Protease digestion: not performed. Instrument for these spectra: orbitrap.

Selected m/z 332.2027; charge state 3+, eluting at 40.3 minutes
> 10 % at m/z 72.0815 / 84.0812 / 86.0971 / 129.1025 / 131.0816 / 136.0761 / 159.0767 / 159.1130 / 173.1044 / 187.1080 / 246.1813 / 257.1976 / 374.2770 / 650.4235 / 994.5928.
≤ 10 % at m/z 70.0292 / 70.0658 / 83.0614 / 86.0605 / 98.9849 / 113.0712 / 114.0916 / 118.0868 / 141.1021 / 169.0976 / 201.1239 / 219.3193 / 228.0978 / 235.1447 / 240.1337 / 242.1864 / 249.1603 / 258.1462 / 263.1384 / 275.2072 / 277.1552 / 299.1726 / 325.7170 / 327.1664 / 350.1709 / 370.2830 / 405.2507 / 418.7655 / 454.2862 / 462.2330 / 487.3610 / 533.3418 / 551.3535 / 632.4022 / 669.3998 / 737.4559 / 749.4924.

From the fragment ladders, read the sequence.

The neutral mass is 993.586 Da for the 3+ precursor at m/z 332.2027.

Here is the y series, read from the C-terminus and starting from water plus a proton (19.018):
y1 118.0868: +99.0690 = V
y2 246.1813: +128.0945 = K
y3 374.2770: +128.0957 = K
y4 487.3610: +113.0840 = L/I
y5 650.4235: +163.0625 = Y
y6 749.4924: +99.0689 = V
Delta mass, final y ion to intact peptide (MH+): 245.10 = perhaps M + N (order unknown)

Putting the steps together: <gap 245.10>VYLKKV. This is not a full sequence. L is written for L/I.

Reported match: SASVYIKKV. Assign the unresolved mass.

SAS accounts for the 245.10 gap (calc. 245.101).
The peptide's calculated mass is 993.586 Da.

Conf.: confident
Annotated peaks:
- y_1, 118.0868
- y_2, 246.1813
- y_3, 374.2770
- y_4, 487.3610
- y_5, 650.4235
- y_5(2+), 325.7170
- y_6, 749.4924
- y_7(2+), 418.7655
- y_8(2+), 454.2862
- b_2, 159.0767
- b_3-H2O, 228.0978
- b_4-H2O, 327.1664
- a_2, 131.0816
- p, 994.5928
- int(SV-CO), 159.1130
- int(SV-H2O), 169.0976
- int(SV), 187.1080
- int(VY-CO), 235.1447
- int(ASV-H2O), 240.1337
- int(IK), 242.1864
- int(YI-CO), 249.1603
- int(KK), 257.1976
- int(ASV), 258.1462
- int(VY), 263.1384
- int(YI), 277.1552
- int(SVY), 350.1709
- int(IKK), 370.2830
- int(YIK), 405.2507
- int(YIKK), 533.3418
- immonium V, 72.0815
- immonium K-NH3, 84.0812
- immonium L/I, 86.0971
- immonium Y, 136.0761